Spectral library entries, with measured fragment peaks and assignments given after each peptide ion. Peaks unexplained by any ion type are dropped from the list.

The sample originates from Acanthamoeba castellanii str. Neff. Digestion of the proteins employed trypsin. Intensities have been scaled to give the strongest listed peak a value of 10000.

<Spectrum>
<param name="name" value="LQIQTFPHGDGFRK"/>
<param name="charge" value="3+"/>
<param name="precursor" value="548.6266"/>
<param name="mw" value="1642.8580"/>
<data>
  <ion x="101.072" int="524" ann="imm(Q)"/>
  <ion x="110.072" int="1091" ann="imm(H)"/>
  <ion x="120.081" int="1298" ann="imm(F)"/>
  <ion x="129.102" int="3315" ann="y1-H2O"/>
  <ion x="130.086" int="317" ann="y1-NH3"/>
  <ion x="147.113" int="550" ann="y1"/>
  <ion x="207.124" int="219" ann="int PH-CO"/>
  <ion x="225.123" int="1671" ann="b2-NH3"/>
  <ion x="235.119" int="264" ann="int PH"/>
  <ion x="242.150" int="4868" ann="b2"/>
  <ion x="325.186" int="805" ann="int IQT-H2O"/>
  <ion x="343.197" int="934" ann="int IQT"/>
  <ion x="507.305" int="1425" ann="y4"/>
  <ion x="636.319" int="651" ann="y11-H2O 2+"/>
  <ion x="679.351" int="1647" ann="y6"/>
  <ion x="693.354" int="194" ann="y12-NH3 2+"/>
  <ion x="816.409" int="2292" ann="y7"/>
  <ion x="913.462" int="10000" ann="y8"/>
  <ion x="1060.524" int="1005" ann="y9"/>
  <ion x="1161.580" int="3679" ann="y10"/>
  <ion x="1272.614" int="4490" ann="y11-NH3"/>
  <ion x="1289.631" int="1064" ann="y11"/>
  <ion x="1384.697" int="611" ann="y12-H2O"/>
  <ion x="1402.723" int="4109" ann="y12"/>
  <ion x="1512.775" int="1523" ann="y13-H2O"/>
  <ion x="1513.759" int="2559" ann="y13-NH3"/>
</data>
</Spectrum>
Confidence: confident

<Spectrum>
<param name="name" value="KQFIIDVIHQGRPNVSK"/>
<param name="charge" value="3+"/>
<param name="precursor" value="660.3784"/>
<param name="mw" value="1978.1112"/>
<data>
  <ion x="101.071" int="921" ann="imm(Q)"/>
  <ion x="101.108" int="542" ann="a1"/>
  <ion x="120.081" int="640" ann="b2-H2O 2+"/>
  <ion x="129.103" int="6937" ann="y1-H2O"/>
  <ion x="130.087" int="676" ann="y1-NH3"/>
  <ion x="147.113" int="1339" ann="y1"/>
  <ion x="234.144" int="443" ann="y2"/>
  <ion x="239.151" int="696" ann="b2-H2O"/>
  <ion x="240.135" int="1180" ann="b2-NH3"/>
  <ion x="342.202" int="423" ann="y6-NH3 2+"/>
  <ion x="389.218" int="467" ann="int QFI"/>
  <ion x="489.268" int="456" ann="int FIID"/>
  <ion x="544.308" int="500" ann="y5"/>
  <ion x="568.316" int="476" ann="y10 2+"/>
  <ion x="617.860" int="766" ann="y11 2+"/>
  <ion x="630.393" int="489" ann="b5"/>
  <ion x="745.430" int="1084" ann="b6"/>
  <ion x="757.434" int="1061" ann="y7"/>
  <ion x="758.428" int="263" ann="b13-NH3 2+"/>
  <ion x="853.470" int="338" ann="y15-NH3 2+"/>
  <ion x="868.449" int="482" ann="y8-NH3"/>
  <ion x="885.489" int="2970" ann="y8"/>
  <ion x="917.006" int="704" ann="b16 2+"/>
  <ion x="917.511" int="1898" ann="y16-NH3 2+"/>
  <ion x="1022.557" int="3965" ann="y9"/>
  <ion x="1135.616" int="742" ann="y10"/>
  <ion x="1349.711" int="2051" ann="y12"/>
  <ion x="1462.813" int="2819" ann="y13"/>
  <ion x="1575.902" int="3278" ann="y14"/>
  <ion x="1704.930" int="669" ann="y15-H2O"/>
  <ion x="1722.962" int="10000" ann="y15"/>
  <ion x="1833.002" int="814" ann="b16"/>
  <ion x="1851.022" int="4246" ann="y16"/>
</data>
</Spectrum>
Confidence: confident

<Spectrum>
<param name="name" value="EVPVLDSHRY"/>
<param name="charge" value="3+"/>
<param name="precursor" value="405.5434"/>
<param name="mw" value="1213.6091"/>
<data>
  <ion x="102.055" int="490" ann="a1"/>
  <ion x="110.071" int="928" ann="imm(H)"/>
  <ion x="136.076" int="1345" ann="imm(Y)"/>
  <ion x="169.133" int="5723" ann="int VP-CO"/>
  <ion x="185.164" int="765" ann="int VL-CO"/>
  <ion x="197.128" int="2556" ann="int VP"/>
  <ion x="201.123" int="5308" ann="a2"/>
  <ion x="211.108" int="504" ann="b2-H2O"/>
  <ion x="213.160" int="297" ann="int VL"/>
  <ion x="229.118" int="623" ann="b2"/>
  <ion x="238.124" int="348" ann="y3 2+"/>
  <ion x="310.212" int="266" ann="int PVL"/>
  <ion x="338.182" int="600" ann="y2"/>
  <ion x="339.151" int="160" ann="y5 2+"/>
  <ion x="425.239" int="448" ann="b4"/>
  <ion x="436.225" int="109" ann="y7-H2O 2+"/>
  <ion x="475.240" int="668" ann="y3"/>
  <ion x="517.278" int="166" ann="b9 2+"/>
  <ion x="562.272" int="5176" ann="y4"/>
  <ion x="677.298" int="4600" ann="y5"/>
  <ion x="772.371" int="537" ann="y6-H2O"/>
  <ion x="773.352" int="142" ann="y6-NH3"/>
  <ion x="790.382" int="10000" ann="y6"/>
  <ion x="889.448" int="3987" ann="y7"/>
  <ion x="986.503" int="5557" ann="y8"/>
</data>
</Spectrum>
Confidence: confident